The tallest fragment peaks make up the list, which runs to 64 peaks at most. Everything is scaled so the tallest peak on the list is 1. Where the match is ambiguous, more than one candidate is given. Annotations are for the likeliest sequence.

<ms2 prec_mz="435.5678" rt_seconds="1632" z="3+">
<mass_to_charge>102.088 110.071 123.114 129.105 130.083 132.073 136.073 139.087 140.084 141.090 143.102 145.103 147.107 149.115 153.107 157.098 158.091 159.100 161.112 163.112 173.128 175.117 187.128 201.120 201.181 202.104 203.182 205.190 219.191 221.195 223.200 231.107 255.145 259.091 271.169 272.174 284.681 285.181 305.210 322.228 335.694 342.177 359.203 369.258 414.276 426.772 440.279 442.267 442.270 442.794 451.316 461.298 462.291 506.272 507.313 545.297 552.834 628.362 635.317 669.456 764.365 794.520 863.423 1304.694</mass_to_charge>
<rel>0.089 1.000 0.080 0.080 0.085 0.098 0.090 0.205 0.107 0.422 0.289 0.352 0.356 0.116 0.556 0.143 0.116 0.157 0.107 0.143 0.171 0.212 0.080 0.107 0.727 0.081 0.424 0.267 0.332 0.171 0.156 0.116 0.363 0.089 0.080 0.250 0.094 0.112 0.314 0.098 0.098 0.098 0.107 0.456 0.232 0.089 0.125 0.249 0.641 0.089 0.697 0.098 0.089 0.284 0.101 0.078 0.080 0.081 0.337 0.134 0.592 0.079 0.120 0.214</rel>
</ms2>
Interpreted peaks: immonium H = 110.071; b1 = 442.270; y6 = 764.365; y2-NH3 = 255.145; y5 = 635.317; whole tag = 305.210; y4 = 506.272; y2 = 272.174; a1 = 414.276; p = 1304.694; y1 = 175.117; y7 = 863.423; y1-NH3 = 158.091; y3 = 359.203; y3-NH3 = 342.177; b3++ = 335.694; b2++ = 271.169
Possible identities: {"[iTRAQ8plex]-HVEEFSPR": "confident, 99%"}
Modified residues: an iTRAQ 8-plex tag on the N-terminus | Mass error: -0.9 ppm | Explained intensity: 36% | Bond coverage: 7 of 7 | Taxon: Homo sapiens | Order not fixed by the main ion series: none

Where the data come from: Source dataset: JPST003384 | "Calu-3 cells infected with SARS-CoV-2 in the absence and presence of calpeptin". The sample originates from Homo sapiens. Sample conditions: strain: Calu-3; material: cells. The digesting enzyme was trypsin. Spectra were acquired on TripleTOF 5600.